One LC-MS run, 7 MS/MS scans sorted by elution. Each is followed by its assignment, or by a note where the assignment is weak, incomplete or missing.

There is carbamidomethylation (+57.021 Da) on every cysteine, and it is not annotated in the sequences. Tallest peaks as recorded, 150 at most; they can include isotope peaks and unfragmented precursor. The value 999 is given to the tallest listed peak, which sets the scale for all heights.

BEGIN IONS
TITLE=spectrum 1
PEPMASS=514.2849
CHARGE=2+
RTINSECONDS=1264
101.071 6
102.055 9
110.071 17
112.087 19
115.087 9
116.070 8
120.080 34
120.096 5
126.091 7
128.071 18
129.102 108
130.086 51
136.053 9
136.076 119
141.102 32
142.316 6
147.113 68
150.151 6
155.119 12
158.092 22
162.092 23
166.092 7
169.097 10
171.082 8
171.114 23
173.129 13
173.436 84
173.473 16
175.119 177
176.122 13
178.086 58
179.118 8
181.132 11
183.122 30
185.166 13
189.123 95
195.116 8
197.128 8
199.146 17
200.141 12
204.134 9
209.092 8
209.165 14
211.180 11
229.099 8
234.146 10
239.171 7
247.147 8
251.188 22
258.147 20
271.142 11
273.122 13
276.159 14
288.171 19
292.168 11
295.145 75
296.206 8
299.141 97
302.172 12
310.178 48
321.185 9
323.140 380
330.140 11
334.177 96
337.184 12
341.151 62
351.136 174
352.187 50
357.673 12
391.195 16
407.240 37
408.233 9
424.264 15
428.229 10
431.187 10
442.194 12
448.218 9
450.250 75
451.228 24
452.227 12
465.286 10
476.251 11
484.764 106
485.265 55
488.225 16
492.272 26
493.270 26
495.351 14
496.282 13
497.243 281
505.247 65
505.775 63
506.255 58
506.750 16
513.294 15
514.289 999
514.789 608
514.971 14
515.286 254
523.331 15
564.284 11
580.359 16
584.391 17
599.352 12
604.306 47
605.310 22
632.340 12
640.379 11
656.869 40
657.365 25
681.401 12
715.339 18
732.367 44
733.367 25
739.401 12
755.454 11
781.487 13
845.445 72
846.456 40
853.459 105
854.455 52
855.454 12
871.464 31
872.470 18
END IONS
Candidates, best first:
  [Delta:H(2)C(2)]-RLQVGTGDR (prob. 85%)
Explained intensity: 45% | Bonds covered: 7 of 8 | Order taken from the database: G7-D8
Explained peaks:
imm. Q	101.071
imm. R-NH3	112.087
y1-NH3	158.092
y1	175.119
y1 isotope	176.122
b1	183.122
y2-NH3	273.122
b2	296.206
y3-NH3	330.140
y7-H2O 2+	357.673
b3-NH3	407.240
b3	424.264
y4-NH3	431.187
y4	448.218
precursor-NH3 2+	505.775
precursor 2+	514.289
precursor 2+ isotope	514.789
precursor 2+ 2nd isotope	515.286
b4	523.331
b5	580.359
y6	604.306
y6 isotope	605.310
b6	681.401
y7-NH3	715.339
y7	732.367
y7 isotope	733.367
y8	845.445
b8	853.459

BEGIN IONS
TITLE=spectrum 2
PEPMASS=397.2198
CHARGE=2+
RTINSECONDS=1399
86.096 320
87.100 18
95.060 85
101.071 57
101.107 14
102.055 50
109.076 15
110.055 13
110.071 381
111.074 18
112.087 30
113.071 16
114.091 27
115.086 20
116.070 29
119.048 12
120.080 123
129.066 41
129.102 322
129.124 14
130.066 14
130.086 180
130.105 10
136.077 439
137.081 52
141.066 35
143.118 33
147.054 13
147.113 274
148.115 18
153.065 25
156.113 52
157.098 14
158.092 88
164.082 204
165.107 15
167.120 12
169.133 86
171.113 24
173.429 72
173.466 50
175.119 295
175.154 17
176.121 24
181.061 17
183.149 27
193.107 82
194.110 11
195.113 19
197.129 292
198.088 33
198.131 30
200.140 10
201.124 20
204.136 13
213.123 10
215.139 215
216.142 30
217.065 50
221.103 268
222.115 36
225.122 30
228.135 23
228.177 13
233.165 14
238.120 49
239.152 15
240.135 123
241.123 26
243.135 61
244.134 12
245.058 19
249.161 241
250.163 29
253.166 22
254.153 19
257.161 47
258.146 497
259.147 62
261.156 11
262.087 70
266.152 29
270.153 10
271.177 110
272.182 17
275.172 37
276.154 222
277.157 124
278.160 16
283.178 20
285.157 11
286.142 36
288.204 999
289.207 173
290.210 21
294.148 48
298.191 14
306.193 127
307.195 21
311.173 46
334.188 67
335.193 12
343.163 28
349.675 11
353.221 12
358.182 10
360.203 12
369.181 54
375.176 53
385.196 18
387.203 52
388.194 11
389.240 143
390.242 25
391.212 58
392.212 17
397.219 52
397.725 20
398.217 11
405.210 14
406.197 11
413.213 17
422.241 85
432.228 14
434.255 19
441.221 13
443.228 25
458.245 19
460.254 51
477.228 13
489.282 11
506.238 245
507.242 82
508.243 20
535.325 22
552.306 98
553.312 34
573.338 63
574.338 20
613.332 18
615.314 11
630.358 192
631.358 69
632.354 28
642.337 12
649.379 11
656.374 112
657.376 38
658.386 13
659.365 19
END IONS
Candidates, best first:
  [Delta:H(2)C(2)]-HGIGDLR (prob. 85%)
Explained intensity: 42% | Bonds covered: 6 of 6 | Order taken from the database: none
Explained peaks:
imm. L/I	86.096
imm. L/I isotope	87.100
imm. H	110.071
imm. H isotope	111.074
imm. R-NH3	112.087
internal GI-CO	143.118
y1-NH3	158.092
b1	164.082
internal GI	171.113
y1	175.119
y1 isotope	176.121
a2	193.107
a2 isotope	194.110
b2	221.103
y4-NH3 2+	222.115
internal GIG	228.135
y2-NH3	271.177
y2-NH3 isotope	272.182
internal IGD	286.142
y2	288.204
y2 isotope	289.207
y2 2nd isotope	290.210
a3	306.193
a3 isotope	307.195
b3	334.188
b3 isotope	335.193
internal GIGD	343.163
b4	391.212
b4 isotope	392.212
precursor 2+	397.219
y4-NH3	443.228
y4	460.254
b5	506.238
b5 isotope	507.242
b5 2nd isotope	508.243
y5	573.338
y5 isotope	574.338
y6-NH3	613.332
y6	630.358
y6 isotope	631.358

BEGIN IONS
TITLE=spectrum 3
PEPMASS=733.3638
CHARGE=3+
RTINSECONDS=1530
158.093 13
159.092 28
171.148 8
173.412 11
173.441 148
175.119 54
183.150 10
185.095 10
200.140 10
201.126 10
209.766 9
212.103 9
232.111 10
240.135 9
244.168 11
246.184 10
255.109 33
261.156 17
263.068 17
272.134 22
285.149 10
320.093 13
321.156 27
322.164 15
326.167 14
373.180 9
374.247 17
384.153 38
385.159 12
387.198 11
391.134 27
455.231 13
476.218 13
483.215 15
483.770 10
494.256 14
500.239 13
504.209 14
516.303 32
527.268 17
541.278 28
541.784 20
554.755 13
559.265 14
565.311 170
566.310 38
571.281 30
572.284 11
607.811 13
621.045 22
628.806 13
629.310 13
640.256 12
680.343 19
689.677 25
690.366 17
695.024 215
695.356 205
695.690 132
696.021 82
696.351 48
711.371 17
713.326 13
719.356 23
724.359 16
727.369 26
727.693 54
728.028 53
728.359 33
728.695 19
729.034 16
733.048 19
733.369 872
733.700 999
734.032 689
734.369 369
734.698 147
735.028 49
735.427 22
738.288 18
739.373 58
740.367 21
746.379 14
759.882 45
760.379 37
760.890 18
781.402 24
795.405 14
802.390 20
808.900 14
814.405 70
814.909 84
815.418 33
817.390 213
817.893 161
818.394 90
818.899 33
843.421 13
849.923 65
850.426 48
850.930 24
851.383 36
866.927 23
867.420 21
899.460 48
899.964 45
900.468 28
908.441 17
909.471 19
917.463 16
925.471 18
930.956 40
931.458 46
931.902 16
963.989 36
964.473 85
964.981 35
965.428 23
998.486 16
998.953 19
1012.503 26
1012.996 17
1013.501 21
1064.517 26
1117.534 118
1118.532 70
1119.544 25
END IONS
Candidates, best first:
  DREVAPAWRPN[Ammonia-loss]GSVDVQYR (prob. 70%)
Explained peaks:
y1-NH3	158.093
imm. W	159.092
y1	175.119
internal APA	240.135
b2-NH3	255.109
b2	272.134
y2-NH3	321.156
a3	373.180
b3-NH3	384.153
b3-NH3 isotope	385.159
b4-NH3	483.215
b4	500.239
b9 2+	541.278
b9 2+ isotope	541.784
y10 2+	559.265
y4	565.311
y4 isotope	566.310
b5	571.281
b5 isotope	572.284
y11-NH3 2+	628.806
y11-NH3 2+ isotope	629.310
y5	680.343
y18 3+	695.024
y18 3+ isotope	695.356
y18 3+ 2nd isotope	695.690
y18 3+ 3rd isotope	696.021
precursor-H2O 3+	727.369
precursor-NH3 3+	727.693
precursor-NH3 3+ isotope	728.028
precursor-NH3 3+ 2nd isotope	728.359
precursor-NH3 3+ 3rd isotope	728.695
precursor 3+	733.369
precursor 3+ isotope	733.700
precursor 3+ 2nd isotope	734.032
precursor 3+ 3rd isotope	734.369
b7	739.373
b14 2+	759.882
b14 2+ isotope	760.379
y14 2+	814.405
y14 2+ isotope	814.909
y14 2+ 2nd isotope	815.418
b15 2+	817.390
b15 2+ isotope	817.893
b15 2+ 2nd isotope	818.394
b15 2+ 3rd isotope	818.899
y15 2+	849.923
y15 2+ isotope	850.426
y15 2+ 2nd isotope	850.930
b16 2+	866.927
y16 2+	899.460
y16 2+ isotope	899.964
y16 2+ 2nd isotope	900.468
b8-NH3	908.441
b8	925.471
b17 2+	930.956
b17 2+ isotope	931.458
y17 2+	963.989
b18 2+	1012.503
b18 2+ isotope	1012.996
b18 2+ 2nd isotope	1013.501
b9-NH3	1064.517
y10	1117.534
y10 isotope	1118.532
y10 2nd isotope	1119.544

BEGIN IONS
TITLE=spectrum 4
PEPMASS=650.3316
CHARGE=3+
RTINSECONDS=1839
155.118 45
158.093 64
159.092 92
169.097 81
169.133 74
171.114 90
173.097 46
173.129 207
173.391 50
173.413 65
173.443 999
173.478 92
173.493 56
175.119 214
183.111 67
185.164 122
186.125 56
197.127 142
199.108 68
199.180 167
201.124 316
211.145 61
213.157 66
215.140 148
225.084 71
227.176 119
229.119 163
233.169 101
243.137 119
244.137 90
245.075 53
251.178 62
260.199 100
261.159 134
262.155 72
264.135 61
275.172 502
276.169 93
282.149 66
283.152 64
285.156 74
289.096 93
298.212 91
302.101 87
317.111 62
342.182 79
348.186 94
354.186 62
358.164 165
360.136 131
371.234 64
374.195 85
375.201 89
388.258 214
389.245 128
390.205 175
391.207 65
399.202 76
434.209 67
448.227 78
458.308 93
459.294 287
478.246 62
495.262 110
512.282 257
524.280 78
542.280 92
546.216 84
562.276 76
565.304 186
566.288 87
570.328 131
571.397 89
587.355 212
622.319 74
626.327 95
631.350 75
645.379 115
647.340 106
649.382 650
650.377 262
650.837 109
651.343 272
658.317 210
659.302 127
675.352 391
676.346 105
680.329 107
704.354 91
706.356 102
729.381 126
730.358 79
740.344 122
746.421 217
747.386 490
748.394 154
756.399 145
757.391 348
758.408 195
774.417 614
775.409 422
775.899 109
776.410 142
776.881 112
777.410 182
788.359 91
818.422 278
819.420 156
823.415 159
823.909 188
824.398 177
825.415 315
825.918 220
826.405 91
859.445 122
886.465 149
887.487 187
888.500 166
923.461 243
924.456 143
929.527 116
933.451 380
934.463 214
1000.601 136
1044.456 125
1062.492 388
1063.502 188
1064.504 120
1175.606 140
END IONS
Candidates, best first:
  [Acetyl]-KNNLYVIEDACQAIGAK (prob. 90%)
Explained intensity: 38% | Bonds covered: 14 of 16 | Order taken from the database: G15-K17
Explained peaks:
b1	171.114
y2-NH3	201.124
y3	275.172
b2	285.156
internal IED	358.164
internal ACQ	360.136
y4-NH3	371.234
y7 2+	374.195
y4	388.258
b3	399.202
y5	459.294
b4-NH3	495.262
b4	512.282
b9 2+	566.288
y6-NH3	570.328
y6	587.355
b5-NH3	658.317
b5	675.352
y7-NH3	730.358
a6	746.421
y7	747.386
y7 isotope	748.394
b6-H2O	756.399
b6-NH3	757.391
b6	774.417
y14 2+	775.899
y8	818.422
y8 isotope	819.420
y15-H2O 2+	823.909
y15-NH3 2+	824.398
y9	933.451
y9 isotope	934.463
y10	1062.492
y10 isotope	1063.502
y10 2nd isotope	1064.504

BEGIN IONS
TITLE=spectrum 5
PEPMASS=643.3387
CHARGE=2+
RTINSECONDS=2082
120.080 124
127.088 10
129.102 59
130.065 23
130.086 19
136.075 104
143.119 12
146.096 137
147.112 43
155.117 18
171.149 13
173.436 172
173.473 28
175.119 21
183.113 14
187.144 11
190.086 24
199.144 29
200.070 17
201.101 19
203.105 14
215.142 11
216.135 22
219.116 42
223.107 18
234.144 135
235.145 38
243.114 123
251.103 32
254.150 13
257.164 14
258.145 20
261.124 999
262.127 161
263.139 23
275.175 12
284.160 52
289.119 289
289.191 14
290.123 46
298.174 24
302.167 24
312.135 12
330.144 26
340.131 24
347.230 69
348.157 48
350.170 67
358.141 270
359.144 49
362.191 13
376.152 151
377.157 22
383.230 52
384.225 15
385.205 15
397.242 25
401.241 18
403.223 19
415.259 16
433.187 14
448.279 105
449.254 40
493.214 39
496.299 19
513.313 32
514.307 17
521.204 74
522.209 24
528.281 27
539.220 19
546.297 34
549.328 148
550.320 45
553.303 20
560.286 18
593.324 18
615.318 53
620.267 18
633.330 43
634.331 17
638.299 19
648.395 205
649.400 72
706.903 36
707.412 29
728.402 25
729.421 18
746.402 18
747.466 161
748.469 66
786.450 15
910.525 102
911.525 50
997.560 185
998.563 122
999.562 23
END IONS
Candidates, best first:
  [Delta:H(2)C(2)]-DFSYVVTTISK (prob. 85%)
Explained intensity: 72% | Bonds covered: 9 of 10 | Order taken from the database: D1-F2
Explained peaks:
imm. F	120.080
y1-H2O	129.102
y1-NH3	130.086
imm. Y	136.075
y1	147.112
internal VV-CO	171.149
internal VV	199.144
internal TT	203.105
y2-H2O	216.135
internal SY-CO	223.107
y2	234.144
internal YV-CO	235.145
internal SY	251.103
a2	261.124
a2 isotope	262.127
internal YV	263.139
b2	289.119
b2 isotope	290.123
y3	347.230
a3	348.157
internal SYV	350.170
b3-H2O	358.141
b3-H2O isotope	359.144
b3	376.152
b3 isotope	377.157
internal VVTT	401.241
internal TTIS	403.223
internal VTTI	415.259
y4	448.279
b4-H2O	521.204
b4-H2O isotope	522.209
b4	539.220
y5	549.328
b5-H2O	620.267
y6	648.395
y6 isotope	649.400
y7	747.466
y7 isotope	748.469
y8	910.525
y8 isotope	911.525
y9	997.560
y9 isotope	998.563
y9 2nd isotope	999.562

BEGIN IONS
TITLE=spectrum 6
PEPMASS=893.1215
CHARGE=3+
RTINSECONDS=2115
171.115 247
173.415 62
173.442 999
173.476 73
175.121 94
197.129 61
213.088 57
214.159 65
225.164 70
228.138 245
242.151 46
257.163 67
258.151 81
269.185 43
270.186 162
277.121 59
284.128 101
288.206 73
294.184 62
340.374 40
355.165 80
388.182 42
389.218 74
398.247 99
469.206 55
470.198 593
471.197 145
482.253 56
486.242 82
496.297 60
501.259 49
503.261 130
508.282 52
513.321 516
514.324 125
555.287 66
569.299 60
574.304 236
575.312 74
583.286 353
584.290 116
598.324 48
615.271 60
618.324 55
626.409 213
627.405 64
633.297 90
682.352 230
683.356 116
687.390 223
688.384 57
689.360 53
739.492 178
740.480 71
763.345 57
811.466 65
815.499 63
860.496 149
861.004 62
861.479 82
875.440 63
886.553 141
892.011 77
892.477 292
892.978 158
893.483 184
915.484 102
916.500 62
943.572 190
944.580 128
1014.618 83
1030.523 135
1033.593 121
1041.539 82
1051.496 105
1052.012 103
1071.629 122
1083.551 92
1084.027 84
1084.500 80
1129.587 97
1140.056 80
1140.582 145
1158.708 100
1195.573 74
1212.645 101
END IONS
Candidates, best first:
  GLVQLSDTSEIEKM[Oxidation]VDEVLANNQK at M+1 (prob. 90%)
Explained intensity: 19% | Bonds covered: 10 of 23 | Order taken from the database: G1-L2, L5-E10, I11-M14, V15-D16, E17-V18, N22-K24
Explained peaks:
b2	171.115
y2-H2O	257.163
y2-NH3	258.151
b3	270.186
y3	389.218
b4	398.247
y4-NH3	486.242
y4	503.261
y5	574.304
y5 isotope	575.312
y6	687.390
y8	915.484
b10	1030.523
b19 2+	1052.012
y10	1129.587
y20 2+	1140.056
y21-NH3 2+	1195.573

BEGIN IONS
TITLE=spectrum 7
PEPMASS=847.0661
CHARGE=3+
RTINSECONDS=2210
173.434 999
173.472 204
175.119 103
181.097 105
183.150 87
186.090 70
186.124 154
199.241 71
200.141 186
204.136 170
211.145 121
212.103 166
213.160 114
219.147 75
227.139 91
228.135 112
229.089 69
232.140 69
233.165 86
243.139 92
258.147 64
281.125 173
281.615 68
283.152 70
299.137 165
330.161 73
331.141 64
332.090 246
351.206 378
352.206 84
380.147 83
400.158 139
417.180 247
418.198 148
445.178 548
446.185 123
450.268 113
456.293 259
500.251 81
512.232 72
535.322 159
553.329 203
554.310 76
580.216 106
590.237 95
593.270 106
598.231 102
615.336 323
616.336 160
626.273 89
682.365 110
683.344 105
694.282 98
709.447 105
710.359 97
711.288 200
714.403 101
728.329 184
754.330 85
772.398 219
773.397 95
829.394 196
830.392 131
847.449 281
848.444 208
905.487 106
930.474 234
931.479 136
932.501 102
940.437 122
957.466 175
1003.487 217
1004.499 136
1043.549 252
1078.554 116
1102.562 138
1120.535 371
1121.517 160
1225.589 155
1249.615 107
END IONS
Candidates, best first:
  NNN[Deamidated]GVDIPNSFFVYQDTYVFGK (prob. 70%)
  NNNGVDIPN[Deamidated]SFFVYQDTYVFGK (prob. 5%)
  NN[Deamidated]NGVDIPNSFFVYQDTYVFGK (prob. 5%)
Explained peaks, assuming the first:
y2-H2O	186.124
y2	204.136
b2	229.089
y3	351.206
y3 isotope	352.206
y4	450.268
b7-NH3	711.288
b7	728.329
y7	829.394
y7 isotope	830.392
y8-NH3	940.437
y8	957.466
y9	1120.535

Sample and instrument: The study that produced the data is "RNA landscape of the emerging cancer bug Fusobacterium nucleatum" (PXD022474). Organism: Fusobacterium nucleatum subsp. nucleatum ATCC 23726. Sample conditions: strain: ATCC 23726. Protein cleavage by trypsin. Mass spectrometer: Orbitrap Fusion. Fragmentation method: HCD.